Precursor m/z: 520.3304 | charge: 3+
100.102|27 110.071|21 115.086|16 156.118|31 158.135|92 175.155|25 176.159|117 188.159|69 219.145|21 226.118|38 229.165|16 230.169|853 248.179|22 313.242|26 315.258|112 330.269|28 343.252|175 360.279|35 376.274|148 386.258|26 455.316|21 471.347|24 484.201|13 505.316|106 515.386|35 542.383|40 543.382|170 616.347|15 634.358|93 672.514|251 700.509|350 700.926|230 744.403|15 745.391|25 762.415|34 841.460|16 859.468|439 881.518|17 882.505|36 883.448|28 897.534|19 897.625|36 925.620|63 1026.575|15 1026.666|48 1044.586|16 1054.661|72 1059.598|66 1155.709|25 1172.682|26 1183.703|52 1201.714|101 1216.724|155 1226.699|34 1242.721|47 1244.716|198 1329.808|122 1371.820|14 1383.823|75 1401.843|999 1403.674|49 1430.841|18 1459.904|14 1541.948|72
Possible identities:
- [TMT6plex]-LK[TMT6plex]PQEEK[TMT6plex]: 99%
Molecular formula: C62[13C]12H126N13[15N]3O19
Precursor error: -0.3 ppm
Explained intensity: 50%
Bond coverage: 6 of 6
Source protein: 26S proteasome regulatory subunit 4 (NEMVEDRAFT_v1g176351, A7T284)
Protein positions: 86-92
Species: Nematostella vectensis
Order not fixed by the main ion series: none
Annotation:
y1 376.274
y2 505.316
y3 634.358
y4 762.415
y5 859.468
y6 1216.724
b1 343.252
b2 700.509
b4 925.620
b5 1054.661
b6 1183.703
y3-H2O 616.347
y4-H2O 744.403
y4-NH3 745.391
y5-H2O 841.460
a1 315.258
a2 672.514
a4 897.625
a5 1026.666
a6 1155.709
internal-PQEE 484.201
tag ion 230.169

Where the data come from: The sample analysed here came from Nematostella vectensis. Experimental condition: material: decellularized mesoglea (extracellular matrix). Enzyme used for proteolysis: trypsin. Data acquired on Q Exactive.